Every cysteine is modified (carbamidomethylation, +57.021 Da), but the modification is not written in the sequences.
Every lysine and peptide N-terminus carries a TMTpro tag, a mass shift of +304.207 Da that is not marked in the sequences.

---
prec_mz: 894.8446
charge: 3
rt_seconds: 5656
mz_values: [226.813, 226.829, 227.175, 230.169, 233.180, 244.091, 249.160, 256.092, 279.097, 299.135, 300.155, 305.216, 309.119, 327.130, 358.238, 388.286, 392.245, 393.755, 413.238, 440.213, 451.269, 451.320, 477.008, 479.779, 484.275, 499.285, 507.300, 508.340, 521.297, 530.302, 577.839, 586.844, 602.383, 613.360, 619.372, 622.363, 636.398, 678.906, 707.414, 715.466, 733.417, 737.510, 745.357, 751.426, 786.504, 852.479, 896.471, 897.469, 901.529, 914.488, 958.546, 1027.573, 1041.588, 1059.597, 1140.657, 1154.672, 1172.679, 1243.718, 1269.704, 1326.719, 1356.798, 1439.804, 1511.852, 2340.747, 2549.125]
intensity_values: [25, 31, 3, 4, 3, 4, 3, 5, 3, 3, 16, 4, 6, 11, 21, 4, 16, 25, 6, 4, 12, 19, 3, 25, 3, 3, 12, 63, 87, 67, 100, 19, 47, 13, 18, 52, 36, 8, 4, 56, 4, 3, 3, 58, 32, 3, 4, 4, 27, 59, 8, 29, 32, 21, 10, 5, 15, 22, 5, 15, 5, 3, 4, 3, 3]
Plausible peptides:
1. SPLIADGTLAIGELLYDQGK, 99%
Elemental formula: C109[13C]14H202N24[15N]4O37
Calculated mass: 2681.5137 Da
Explained intensity: 53%
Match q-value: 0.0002
Protein: Adventurous gliding motility protein U (agmU, Q6MMZ1)
Residues: 177-196
Observed mass: 2681.512 Da
Fragment matches: y2 = 508.340, y5 = 914.488, y4 = 751.426, b4 = 715.466, b3 = 602.383, y3 = 636.398, b8-H2O = 1041.588, b5 = 786.504, y6 = 1027.573, b6 = 901.529, b10 = 1243.718, b8 = 1059.597, y1 = 451.320, y3-NH3 = 619.372, int IAD = 300.155, b1 = 392.245, b9 = 1172.679, y9 = 1326.719, y7 = 1140.657, b7 = 958.546, int LIAD = 413.238, b9-H2O = 1154.672, y8 = 1269.704, b11 = 1356.798, y4-H2O = 733.417, cleaved tag = 305.216, y5-NH3 = 897.469, int DQ = 244.091, y5-H2O = 896.471, y10 = 1439.804, int YD = 279.097, int LI = 227.175

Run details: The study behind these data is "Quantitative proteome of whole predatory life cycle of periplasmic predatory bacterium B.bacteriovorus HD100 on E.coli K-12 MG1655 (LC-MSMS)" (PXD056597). This one is from Bdellovibrio bacteriovorus HD100. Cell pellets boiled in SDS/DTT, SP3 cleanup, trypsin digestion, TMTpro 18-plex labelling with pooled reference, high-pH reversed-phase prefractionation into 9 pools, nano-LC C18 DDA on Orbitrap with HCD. Conditions of this sample: strain: HD100 and K-12 MG1655; material: cell pellet; genotype: wild type; medium: Ca/HEPES buffer. Digestion of the proteins employed trypsin. Acquisition instrument: Orbitrap Fusion Lumos.